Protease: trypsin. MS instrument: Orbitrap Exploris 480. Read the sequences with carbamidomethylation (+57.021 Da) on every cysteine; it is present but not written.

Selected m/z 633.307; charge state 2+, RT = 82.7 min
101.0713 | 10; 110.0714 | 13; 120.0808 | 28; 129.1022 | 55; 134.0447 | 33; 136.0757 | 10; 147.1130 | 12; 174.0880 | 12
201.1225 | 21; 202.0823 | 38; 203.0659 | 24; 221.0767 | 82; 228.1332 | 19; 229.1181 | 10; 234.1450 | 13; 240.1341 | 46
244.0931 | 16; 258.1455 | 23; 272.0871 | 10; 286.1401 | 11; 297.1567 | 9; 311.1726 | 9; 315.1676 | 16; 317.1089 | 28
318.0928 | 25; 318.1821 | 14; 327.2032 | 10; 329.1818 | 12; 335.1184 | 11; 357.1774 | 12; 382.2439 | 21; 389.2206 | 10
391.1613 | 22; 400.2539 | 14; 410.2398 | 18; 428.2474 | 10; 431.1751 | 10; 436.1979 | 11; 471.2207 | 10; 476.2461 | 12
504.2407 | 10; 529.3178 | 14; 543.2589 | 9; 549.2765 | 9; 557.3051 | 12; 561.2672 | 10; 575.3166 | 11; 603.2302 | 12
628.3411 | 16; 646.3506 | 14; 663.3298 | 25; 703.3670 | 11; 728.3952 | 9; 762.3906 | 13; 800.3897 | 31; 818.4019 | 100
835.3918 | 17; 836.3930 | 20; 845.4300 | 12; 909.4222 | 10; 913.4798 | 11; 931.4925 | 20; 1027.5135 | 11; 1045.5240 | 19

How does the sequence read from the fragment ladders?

For the precursor at m/z 633.307 in charge state 2+, the neutral mass is 1264.599 Da.

y-ion ladder, read starting at the C-terminus, from H2O plus a proton (19.018):
y1 134.0447: +115.0269 = D
y2 221.0767: +87.0320 = S
y3 335.1184: +114.0417 = N
Step from the last y ion to MH+: 930.49 = a gap that this step does not resolve

b fragments, read from the N-terminus, starting with one proton (1.007):
b2 258.1455: +257.1382 = a gap consistent with E + K, or R + T
b3 315.1676: +57.0221 = G
b4 428.2474: +113.0798 = L/I
b5 575.3166: +147.0692 = F
b6 646.3506: +71.0340 = A
b7 703.3670: +57.0164 = G
b8 818.4019: +115.0349 = D
b9 931.4925: +113.0906 = L/I
b10 1045.5240: +114.0315 = N
From the final b ion to the full peptide (MH+, water subtracted): 202.07 = a gap consistent with A + M, or D + S

From these steps alone: <257.1382>GLFAGDLNSD. Leu and Ile weigh the same, so both are written L.

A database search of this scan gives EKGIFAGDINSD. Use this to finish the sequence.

- EK: calculated 257.138, observed 257.1382
The whole peptide comes to 1264.594 Da, against 1264.599 measured.

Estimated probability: 99%
Fragment matches: 818.4019 [b8] | 221.0767 [y2] | 240.1341 [b2-H2O] | 202.0823 [internal NS] | 134.0447 [y1] | 800.3897 [b8-H2O] | 120.0808 [imm F] | 317.1089 [y3-H2O] | 318.0928 [y3-NH3] | 203.0659 [y2-H2O] | 258.1455 [b2] | 391.1613 [internal FAGD] | 201.1225 [internal DI-CO] | 931.4925 [b9] | 1045.5240 [b10] | 228.1332 [internal IN] | 410.2398 [b4-H2O] | 628.3411 [b6-H2O] | 244.0931 [internal AGD] | 315.1676 [b3] | 646.3506 [b6] | 400.2539 [a4] | 318.1821 [internal GIF] | 557.3051 [b5-H2O] | 357.1774 [internal AGDI] | 174.0880 [internal NS-CO] | 603.2302 [y6-NH3] | 575.3166 [b5] | 286.1401 [internal GDI] | 703.3670 [b7] | 913.4798 [b9-H2O] | 335.1184 [y3] | 1027.5135 [b10-H2O] | 229.1181 [internal DI] | 428.2474 [b4] | 431.1751 [y4-NH3] | 297.1567 [b3-H2O]